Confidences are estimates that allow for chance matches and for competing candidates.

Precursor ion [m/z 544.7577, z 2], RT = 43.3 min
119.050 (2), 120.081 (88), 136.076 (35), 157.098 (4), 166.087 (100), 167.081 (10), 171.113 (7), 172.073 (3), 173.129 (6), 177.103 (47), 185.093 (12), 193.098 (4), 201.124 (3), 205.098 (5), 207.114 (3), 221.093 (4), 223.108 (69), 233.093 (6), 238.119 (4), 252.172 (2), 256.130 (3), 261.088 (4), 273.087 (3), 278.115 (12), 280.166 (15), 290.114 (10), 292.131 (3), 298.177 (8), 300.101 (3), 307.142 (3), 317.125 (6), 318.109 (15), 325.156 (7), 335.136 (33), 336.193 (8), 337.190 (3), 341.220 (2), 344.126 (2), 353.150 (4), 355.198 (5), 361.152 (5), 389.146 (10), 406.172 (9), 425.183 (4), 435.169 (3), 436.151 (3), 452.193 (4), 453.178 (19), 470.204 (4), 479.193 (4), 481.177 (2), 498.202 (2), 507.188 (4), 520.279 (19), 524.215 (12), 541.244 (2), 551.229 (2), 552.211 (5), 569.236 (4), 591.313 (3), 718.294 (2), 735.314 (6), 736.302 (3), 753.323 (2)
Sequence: YNGYAPSIGF
Chance of being right: 99%
Modified residues: none | Chemical formula: C52H69N11O15 | Protein match: Tyrosine aminotransferase (TAT, P17735) | Protein positions: 106-115
Fragment matches: imm F 120.081, imm Y 136.076, int(PS-CO) 157.098, y1 166.087, int(PS-H2O) 167.081, int(IG) 171.113, int(NG) 172.073, int(SI-CO) 173.129, int(PS) 185.093, int(GY-CO) 193.098, int(SI) 201.124, y2-H2O 205.098, int(GY) 221.093, y2 223.108, int(APS-H2O) 238.119, int(APS) 256.130, b2-NH3 261.088, b2 278.115, int(PSI-H2O) 280.166, int(GYA) 292.131, int(PSI) 298.177, a3 307.142, b3-H2O 317.125, b3-NH3 318.109, b3 335.136, y3 336.193, int(PSIG) 355.198, int(NGYA) 406.172, a4 470.204, b4-NH3 481.177, b4 498.202, y5 520.279, a5 541.244, b5-H2O 551.229, b5-NH3 552.211, b5 569.236, y6 591.313, b7-H2O 735.314, b7-NH3 736.302, b7 753.323

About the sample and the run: The specimen is from Homo sapiens. The data were collected using HCD fragmentation.